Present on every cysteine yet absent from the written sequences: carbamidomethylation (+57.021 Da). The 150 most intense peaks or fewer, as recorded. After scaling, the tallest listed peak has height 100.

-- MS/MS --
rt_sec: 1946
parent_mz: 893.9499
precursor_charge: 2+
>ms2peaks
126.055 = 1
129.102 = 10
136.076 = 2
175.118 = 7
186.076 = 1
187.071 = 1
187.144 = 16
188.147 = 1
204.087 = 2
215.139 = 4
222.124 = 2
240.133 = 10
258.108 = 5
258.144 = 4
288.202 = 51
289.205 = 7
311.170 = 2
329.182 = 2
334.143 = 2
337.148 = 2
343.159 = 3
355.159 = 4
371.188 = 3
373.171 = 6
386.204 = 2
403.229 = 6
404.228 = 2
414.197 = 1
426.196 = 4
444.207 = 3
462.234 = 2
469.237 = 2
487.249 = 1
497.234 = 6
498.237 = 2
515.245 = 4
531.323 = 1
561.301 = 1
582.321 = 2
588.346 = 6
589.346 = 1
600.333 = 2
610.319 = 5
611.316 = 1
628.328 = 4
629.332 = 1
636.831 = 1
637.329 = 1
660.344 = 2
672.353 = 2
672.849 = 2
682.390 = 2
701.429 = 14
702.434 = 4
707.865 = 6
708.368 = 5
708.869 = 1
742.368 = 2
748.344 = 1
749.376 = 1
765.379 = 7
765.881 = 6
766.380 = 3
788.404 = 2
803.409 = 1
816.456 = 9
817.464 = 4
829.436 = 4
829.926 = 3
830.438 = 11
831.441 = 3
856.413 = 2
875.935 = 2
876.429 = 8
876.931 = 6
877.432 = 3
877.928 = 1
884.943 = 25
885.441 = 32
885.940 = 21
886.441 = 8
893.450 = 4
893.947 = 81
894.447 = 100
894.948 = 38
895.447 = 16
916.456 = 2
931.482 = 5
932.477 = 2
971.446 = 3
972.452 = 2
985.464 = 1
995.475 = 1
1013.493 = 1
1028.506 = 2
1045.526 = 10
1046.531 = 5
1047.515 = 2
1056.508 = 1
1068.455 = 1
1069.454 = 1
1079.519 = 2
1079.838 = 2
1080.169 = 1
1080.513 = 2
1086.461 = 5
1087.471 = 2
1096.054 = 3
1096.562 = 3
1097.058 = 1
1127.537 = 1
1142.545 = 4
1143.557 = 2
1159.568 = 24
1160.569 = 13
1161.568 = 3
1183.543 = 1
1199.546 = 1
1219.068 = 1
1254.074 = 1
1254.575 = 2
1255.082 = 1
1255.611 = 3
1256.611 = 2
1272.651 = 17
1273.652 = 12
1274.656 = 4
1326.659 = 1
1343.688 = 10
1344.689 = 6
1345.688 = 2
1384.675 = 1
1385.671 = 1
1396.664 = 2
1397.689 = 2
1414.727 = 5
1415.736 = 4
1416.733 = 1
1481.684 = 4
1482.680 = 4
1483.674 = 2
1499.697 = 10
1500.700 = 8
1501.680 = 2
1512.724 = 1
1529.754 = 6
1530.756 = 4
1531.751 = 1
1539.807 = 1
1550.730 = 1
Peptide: EKDAALNNDDLGKDLR - secure
Theoretical neutral mass: 1785.8857 Da
Share of listed intensity explained: 82%
Backbone bonds with an ion: 14 of 15
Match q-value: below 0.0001
Precursor neutral mass: 1785.885 Da
Explained peaks: 175.12 [y1], 187.07 [internal DA], 240.13 [b2-18], 258.11 [internal DAA], 258.14 [b2], 288.20 [y2], 289.21 [y2 iso1], 355.16 [b3-18], 373.17 [b3], 386.20 [y3-17], 403.23 [y3], 426.20 [b4-18], 444.21 [b4], 487.25 [a5], 497.23 [b5-18], 498.24 [b5-18 iso1], 515.25 [b5], 531.32 [y4], 588.35 [y5], 589.35 [y5 iso1], 600.33 [a6], 610.32 [b6-18], 628.33 [b6], 629.33 [b6 iso1], 636.83 [y11^2+], 637.33 [y11^2+ iso1], 672.35 [y12^2+], 672.85 [y12^2+ iso1], 701.43 [y6], 702.43 [y6 iso1], 707.87 [y13^2+], 708.37 [y13^2+ iso1], 708.87 [y13^2+ iso2], 742.37 [b7], 765.38 [y14^2+], 765.88 [y14^2+ iso1], 766.38 [y14^2+ iso2], 816.46 [y7], 817.46 [y7 iso1], 856.41 [b8], 884.94 [p-18^2+], 885.44 [p-17^2+], 885.94 [p-17^2+ iso1], 886.44 [p-17^2+ iso2], 893.95 [p^2+], 894.45 [p^2+ iso1], 894.95 [p^2+ iso2], 895.45 [p^2+ iso3], 931.48 [y8], 971.45 [b9], 972.45 [b9 iso1], 1028.51 [y9-17], 1045.53 [y9], 1046.53 [y9 iso1], 1068.46 [b10-18], 1069.45 [b10-18 iso1], 1086.46 [b10], 1087.47 [b10 iso1], 1142.55 [y10-17], 1143.56 [y10-17 iso1], 1159.57 [y10], 1160.57 [y10 iso1], 1161.57 [y10 iso2], 1199.55 [b11], 1272.65 [y11], 1273.65 [y11 iso1], 1274.66 [y11 iso2], 1326.66 [y12-17], 1343.69 [y12], 1344.69 [y12 iso1], 1345.69 [y12 iso2], 1384.68 [b13], 1385.67 [b13 iso1], 1397.69 [y13-17], 1414.73 [y13], 1415.74 [y13 iso1], 1416.73 [y13 iso2], 1481.68 [b14-18], 1482.68 [b14-17], 1483.67 [b14-17 iso1], 1499.70 [b14], 1500.70 [b14 iso1], 1512.72 [y14-17], 1529.75 [y14], 1530.76 [y14 iso1], 1531.75 [y14 iso2]

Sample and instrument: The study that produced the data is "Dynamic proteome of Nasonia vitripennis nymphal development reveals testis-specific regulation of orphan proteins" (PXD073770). Derived from Nasonia vitripennis. Proteolytic enzyme: trypsin. Tandem mass spectra were obtained on Q Exactive HF.